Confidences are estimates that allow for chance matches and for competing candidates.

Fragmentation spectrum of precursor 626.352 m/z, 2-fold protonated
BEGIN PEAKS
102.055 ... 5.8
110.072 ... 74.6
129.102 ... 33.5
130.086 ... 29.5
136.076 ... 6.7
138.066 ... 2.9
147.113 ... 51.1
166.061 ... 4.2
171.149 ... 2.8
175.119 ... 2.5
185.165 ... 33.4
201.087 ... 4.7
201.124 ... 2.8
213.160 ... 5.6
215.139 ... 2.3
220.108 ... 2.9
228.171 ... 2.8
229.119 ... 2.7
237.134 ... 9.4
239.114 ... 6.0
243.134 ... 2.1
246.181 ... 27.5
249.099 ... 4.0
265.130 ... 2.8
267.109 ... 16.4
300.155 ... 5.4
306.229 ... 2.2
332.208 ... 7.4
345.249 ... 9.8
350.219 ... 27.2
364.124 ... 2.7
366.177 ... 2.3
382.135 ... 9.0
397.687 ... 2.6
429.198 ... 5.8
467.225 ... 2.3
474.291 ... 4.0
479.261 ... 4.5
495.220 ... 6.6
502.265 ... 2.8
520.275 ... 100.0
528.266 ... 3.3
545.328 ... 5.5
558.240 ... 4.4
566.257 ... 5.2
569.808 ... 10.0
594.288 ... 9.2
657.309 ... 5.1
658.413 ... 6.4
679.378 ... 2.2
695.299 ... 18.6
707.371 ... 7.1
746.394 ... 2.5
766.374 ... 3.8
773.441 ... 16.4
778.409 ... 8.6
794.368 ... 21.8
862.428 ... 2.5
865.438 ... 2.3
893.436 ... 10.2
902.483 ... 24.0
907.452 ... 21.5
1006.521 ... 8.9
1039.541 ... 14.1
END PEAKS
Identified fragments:
- 147.113: y1 +K
- 246.181: y2 +V
- 345.249: y3 +V
- 474.291: y4 +E
- 545.328: y5 +A
- 658.413: y6 +I
- 773.441: y7 +D
- 902.483: y8 +E
- 1039.541: y9 +H
- 520.275: y9++
- 569.808: y10++ +V
- 213.160: b2 +LV
- 350.219: b3 +H
- 479.261: b4 +E
- 594.288: b5 +D
- 707.371: b6 +I
- 778.409: b7 +A
- 907.452: b8 +E
- 1006.521: b9 +V
- 129.102: y1-H2O
- 130.086: y1-NH3
- 228.171: y2-H2O
- 332.208: b3-H2O
- 185.165: a2
- 679.378: a6
- 201.087: internal-AE
- 201.124: internal-DI-CO
- 229.119: internal-DI
- 237.134: internal-VH
- 239.114: internal-HE-CO
- 249.099: internal-HE-H2O
- 267.109: internal-HE
- 300.155: internal-DIA
- 364.124: internal-HED-H2O
- 366.177: internal-VHE
- 382.135: internal-HED
- 429.198: internal-EDIA
- 495.220: internal-HEDI
- 102.055: immonium E
- 110.072: immonium H
Candidates: {"LVHEDIAEVVK": "very high, 99%"}
Mods: none | Molecular formula: C56H94N14O18 | Theoretical neutral mass: 1250.6871 Da | Share of listed intensity explained: 84% | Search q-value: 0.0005 | Measured neutral mass: 1250.689 Da | Order taken from the database: none

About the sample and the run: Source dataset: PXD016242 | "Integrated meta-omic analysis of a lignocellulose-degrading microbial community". Sample details: organism: SEM1b microbial consortium (Ruminiclostridium thermocellum, Coprothermobacter proteolyticus, Methanothermobacter thermautotrophicus and others); material: cells from culture; medium: spruce cellulose medium; time: 13 h. The proteins were cleaved with trypsin. The spectra come from Q Exactive, and fragmentation was by HCD.